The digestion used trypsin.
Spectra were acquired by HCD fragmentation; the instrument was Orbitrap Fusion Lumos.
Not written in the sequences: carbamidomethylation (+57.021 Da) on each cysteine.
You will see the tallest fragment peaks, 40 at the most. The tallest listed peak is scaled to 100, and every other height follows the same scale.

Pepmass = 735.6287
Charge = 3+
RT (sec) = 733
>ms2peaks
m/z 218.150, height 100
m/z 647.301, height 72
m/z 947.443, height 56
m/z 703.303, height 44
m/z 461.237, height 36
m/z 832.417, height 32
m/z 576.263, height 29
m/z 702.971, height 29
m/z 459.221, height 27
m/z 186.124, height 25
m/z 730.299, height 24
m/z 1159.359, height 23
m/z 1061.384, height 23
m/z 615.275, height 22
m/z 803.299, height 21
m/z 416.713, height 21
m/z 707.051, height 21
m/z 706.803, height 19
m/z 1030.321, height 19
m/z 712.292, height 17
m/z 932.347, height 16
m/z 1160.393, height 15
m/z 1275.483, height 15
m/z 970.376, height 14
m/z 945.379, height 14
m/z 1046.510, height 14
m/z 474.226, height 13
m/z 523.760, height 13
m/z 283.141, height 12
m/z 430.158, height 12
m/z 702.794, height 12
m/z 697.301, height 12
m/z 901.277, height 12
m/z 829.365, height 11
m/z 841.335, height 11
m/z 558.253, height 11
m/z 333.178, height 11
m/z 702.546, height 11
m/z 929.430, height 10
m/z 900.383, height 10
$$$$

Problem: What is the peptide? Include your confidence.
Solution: KGTGDCS(ph)DEEVDGKADGADAK
How sure: fairly high
Next best: KGT(ph)GDCSDEEVDGKADGADAK - very low

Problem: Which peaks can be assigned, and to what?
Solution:
218.150	y2
333.178	y3
461.237	y5
576.263	y6
647.301	y7
832.417	y9
416.713	y9^2
947.443	y10
474.226	y10^2
1046.510	y11
523.760	y11^2
186.124	b2
459.221	b5
901.277	b8
1030.321	b9
1159.359	b10
558.253	y6-18
929.430	y10-18
803.299	b8-98
932.347	b9-98
1061.384	b10-98
1275.483	b12-98
945.379	b19-98^2
702.971	prec-98^3
703.303	prec-98^3 13C